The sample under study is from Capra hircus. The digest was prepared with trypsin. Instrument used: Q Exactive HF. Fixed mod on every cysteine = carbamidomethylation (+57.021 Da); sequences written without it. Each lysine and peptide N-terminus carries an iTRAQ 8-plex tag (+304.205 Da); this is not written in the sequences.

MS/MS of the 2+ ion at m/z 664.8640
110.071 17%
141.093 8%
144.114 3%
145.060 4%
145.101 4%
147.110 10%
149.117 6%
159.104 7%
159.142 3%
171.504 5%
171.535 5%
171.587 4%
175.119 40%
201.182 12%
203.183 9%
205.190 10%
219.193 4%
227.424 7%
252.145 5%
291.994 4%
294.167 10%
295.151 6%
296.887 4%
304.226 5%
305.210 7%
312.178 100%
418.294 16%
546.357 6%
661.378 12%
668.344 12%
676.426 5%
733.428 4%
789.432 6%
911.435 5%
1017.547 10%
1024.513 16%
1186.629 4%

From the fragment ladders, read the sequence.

The 2+ precursor ion, m/z 664.8640, has neutral mass 1327.713 Da.

y ladder, starting at 19.018 for water plus a proton, read from the C-terminus:
y1 175.119: +156.101 = R
y2 312.178: +137.059 = H
y ion 668.344: +356.166 = a gap of unknown composition
y ion 911.435: +243.091 = possibly D + Q, or E + N, or G + W (order not shown)
From the final y ion to the full peptide (MH+): 417.29 = L/I with the terminal +304.21

b series read N-terminus first; origin at a proton (1.007):
b1 418.294: +417.287 = L/I with the terminal +304.21
b2 546.357: +128.063 = Q
b3 661.378: +115.021 = D
b4 789.432: +128.054 = Q
b6 1017.547: +228.115 = possibly D + L/I, or E + V (order not shown)
MH+ minus water minus the last b ion: 293.16 = possibly H + R (order not shown)

Together the steps give LQDQ[228.115]HR, with each open stretch written as its mass. Mass does not tell L from I, so L stands for either.

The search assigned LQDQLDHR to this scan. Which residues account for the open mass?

228.115: LD, 228.111 by calculation
The peptide's calculated mass is 1327.715 Da.

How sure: 99%
Assigned peaks:
175.12  y1 +R
312.18  y2 +H
668.34  y5 +QLD
911.44  y7 +QD
418.29  b1 +L
546.36  b2 +Q
661.38  b3 +D
789.43  b4 +Q
1017.55  b6 +LD
294.17  y2-H2O
295.15  y2-NH3
110.07  imm. H
305.21  tag ion